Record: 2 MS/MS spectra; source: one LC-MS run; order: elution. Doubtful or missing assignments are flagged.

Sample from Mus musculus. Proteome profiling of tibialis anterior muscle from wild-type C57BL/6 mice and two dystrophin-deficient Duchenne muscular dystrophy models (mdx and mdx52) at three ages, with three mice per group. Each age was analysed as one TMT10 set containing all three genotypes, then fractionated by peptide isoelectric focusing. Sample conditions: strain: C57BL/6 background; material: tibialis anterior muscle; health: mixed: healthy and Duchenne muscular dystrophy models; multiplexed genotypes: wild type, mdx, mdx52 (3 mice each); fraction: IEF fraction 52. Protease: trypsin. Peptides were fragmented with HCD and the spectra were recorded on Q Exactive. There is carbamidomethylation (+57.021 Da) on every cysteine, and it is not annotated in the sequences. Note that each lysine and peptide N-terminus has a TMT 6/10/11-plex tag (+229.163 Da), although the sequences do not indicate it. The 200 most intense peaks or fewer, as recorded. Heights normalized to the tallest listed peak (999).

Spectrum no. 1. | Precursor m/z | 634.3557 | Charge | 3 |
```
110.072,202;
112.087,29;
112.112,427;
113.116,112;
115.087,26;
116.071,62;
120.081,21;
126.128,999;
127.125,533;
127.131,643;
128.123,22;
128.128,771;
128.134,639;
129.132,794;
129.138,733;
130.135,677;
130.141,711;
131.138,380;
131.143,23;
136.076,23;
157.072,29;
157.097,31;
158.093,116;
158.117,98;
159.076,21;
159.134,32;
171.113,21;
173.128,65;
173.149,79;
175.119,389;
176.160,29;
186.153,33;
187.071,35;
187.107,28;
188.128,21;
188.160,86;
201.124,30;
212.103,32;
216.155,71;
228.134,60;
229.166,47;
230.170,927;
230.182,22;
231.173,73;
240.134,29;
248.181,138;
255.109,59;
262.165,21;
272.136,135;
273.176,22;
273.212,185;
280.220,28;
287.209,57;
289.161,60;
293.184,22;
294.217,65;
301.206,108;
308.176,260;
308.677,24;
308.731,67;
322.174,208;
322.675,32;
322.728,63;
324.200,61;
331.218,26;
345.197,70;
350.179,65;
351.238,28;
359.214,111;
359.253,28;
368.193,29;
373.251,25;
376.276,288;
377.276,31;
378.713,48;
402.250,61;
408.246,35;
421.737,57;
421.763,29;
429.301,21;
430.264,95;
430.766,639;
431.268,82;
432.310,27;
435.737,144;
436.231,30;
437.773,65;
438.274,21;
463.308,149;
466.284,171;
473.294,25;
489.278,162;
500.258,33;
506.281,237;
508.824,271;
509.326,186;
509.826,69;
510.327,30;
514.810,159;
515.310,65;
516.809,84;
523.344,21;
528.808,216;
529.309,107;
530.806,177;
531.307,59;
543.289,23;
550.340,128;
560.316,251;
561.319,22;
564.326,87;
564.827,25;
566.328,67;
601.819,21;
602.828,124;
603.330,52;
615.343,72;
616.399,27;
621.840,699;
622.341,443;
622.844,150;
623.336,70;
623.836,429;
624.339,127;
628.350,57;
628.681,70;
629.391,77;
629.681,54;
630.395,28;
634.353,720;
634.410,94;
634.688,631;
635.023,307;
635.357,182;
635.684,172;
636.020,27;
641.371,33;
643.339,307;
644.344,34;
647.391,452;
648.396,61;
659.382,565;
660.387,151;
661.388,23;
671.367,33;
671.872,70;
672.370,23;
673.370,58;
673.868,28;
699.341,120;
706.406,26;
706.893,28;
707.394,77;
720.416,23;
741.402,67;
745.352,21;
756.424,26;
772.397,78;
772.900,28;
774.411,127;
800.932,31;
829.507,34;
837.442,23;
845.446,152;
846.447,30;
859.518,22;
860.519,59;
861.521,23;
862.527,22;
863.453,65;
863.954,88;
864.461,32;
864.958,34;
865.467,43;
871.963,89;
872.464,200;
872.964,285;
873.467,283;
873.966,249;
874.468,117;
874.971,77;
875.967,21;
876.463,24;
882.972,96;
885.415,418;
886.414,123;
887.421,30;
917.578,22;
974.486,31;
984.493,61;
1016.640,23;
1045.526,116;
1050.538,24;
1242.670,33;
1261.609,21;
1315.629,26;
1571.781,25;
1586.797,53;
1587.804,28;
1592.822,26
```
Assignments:
112.087 R-NH3 immonium
126.128 reporter ion
127.125 reporter ion
127.131 reporter ion
128.123 reporter ion
128.128 reporter ion
128.134 reporter ion
129.132 reporter ion
129.138 reporter ion
130.135 reporter ion
130.141 reporter ion
131.138 reporter ion
131.143 reporter ion
158.093 y1-NH3
175.119 y1
230.170 cleaved tag
231.173 cleaved tag isotope
272.136 y2-NH3
289.161 y2
294.217 b1^2+
402.250 y3
489.278 y4
528.808 b6^2+
529.309 b6^2+ isotope
543.289 y5-NH3
560.316 y5
561.319 y5 isotope
564.326 b7^2+
564.827 b7^2+ isotope
621.840 b8^2+
622.341 b8^2+ isotope
622.844 b8^2+ 2nd isotope
628.350 parent-H2O^3+
628.681 parent-H2O^3+ isotope
634.353 parent^3+
634.688 parent^3+ isotope
635.023 parent^3+ 2nd isotope
635.357 parent^3+ 3rd isotope
641.371 y6-H2O
659.382 y6
660.387 y6 isotope
661.388 y6 2nd isotope
671.367 b9^2+
706.893 b10^2+
741.402 b11-H2O^2+
774.411 y7
845.446 y8
846.447 y8 isotope
974.486 y9
1045.526 y10
1242.670 b8
Match: KATD[-18.0106]AEADVASLNR - moderate or KAT[-18.0106]DAEADVASLNR - very low
Too few site-determining ions to place the modification firmly.

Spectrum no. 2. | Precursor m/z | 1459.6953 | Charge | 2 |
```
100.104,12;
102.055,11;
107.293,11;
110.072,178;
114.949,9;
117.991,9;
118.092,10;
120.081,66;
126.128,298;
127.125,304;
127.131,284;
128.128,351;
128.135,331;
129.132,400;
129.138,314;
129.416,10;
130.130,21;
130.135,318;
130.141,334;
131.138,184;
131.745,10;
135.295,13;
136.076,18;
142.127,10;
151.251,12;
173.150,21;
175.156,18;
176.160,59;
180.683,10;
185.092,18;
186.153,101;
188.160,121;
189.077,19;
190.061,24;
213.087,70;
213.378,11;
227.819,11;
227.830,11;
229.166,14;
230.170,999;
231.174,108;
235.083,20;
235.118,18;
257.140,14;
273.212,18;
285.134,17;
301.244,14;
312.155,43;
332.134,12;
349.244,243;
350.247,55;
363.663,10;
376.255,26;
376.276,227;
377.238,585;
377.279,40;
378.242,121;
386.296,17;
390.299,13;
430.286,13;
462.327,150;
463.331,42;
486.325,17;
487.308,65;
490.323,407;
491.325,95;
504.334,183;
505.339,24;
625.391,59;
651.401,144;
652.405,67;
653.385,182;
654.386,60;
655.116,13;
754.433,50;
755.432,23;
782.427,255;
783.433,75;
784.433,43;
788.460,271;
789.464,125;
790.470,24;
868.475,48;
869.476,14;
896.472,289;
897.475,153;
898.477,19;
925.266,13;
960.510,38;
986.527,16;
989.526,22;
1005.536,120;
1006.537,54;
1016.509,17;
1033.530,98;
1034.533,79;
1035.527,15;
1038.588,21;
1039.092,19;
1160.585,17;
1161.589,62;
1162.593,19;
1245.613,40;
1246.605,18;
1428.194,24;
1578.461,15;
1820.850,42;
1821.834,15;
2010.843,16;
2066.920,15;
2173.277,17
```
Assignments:
102.055 E immonium
110.072 H immonium
120.081 F immonium
126.128 reporter ion
127.125 reporter ion
127.131 reporter ion
128.128 reporter ion
128.135 reporter ion
129.132 reporter ion
129.138 reporter ion
130.130 reporter ion
130.135 reporter ion
130.141 reporter ion
131.138 reporter ion
136.076 Y immonium
185.092 internal PD-CO
213.087 internal PD
230.170 cleaved tag
231.174 cleaved tag isotope
235.118 internal HP
257.140 internal HF-CO
285.134 internal HF
312.155 internal PDV
349.244 a1
350.247 a1 isotope
376.276 y1
377.238 b1
377.279 y1 isotope
378.242 b1 isotope
462.327 a2
463.331 a2 isotope
486.325 y2-H2O
487.308 y2-NH3
490.323 b2
491.325 b2 isotope
504.334 y2
505.339 y2 isotope
625.391 a3
651.401 y3
652.405 y3 isotope
653.385 b3
654.386 b3 isotope
754.433 a4
755.432 a4 isotope
782.427 b4
783.433 b4 isotope
784.433 b4 2nd isotope
788.460 y4
789.464 y4 isotope
790.470 y4 2nd isotope
868.475 a5
869.476 a5 isotope
896.472 b5
897.475 b5 isotope
898.477 b5 2nd isotope
986.527 y6-CH4SO
1005.536 a6
1006.537 a6 isotope
1016.509 b6-NH3
1033.530 b6
1034.533 b6 isotope
1035.527 b6 2nd isotope
1160.585 y8-CH4SO
1161.589 y8-CH4SO isotope
1162.593 y8-CH4SO 2nd isotope
1245.613 b8
Match: FIYENHPDVFSDSSM[+15.9949]DHFQK via the M+1 peak - very high
Share of listed intensity explained: 91%
Cleavages seen: 11 of 19
Residues whose order the peaks leave open: P7-D8, V9-D16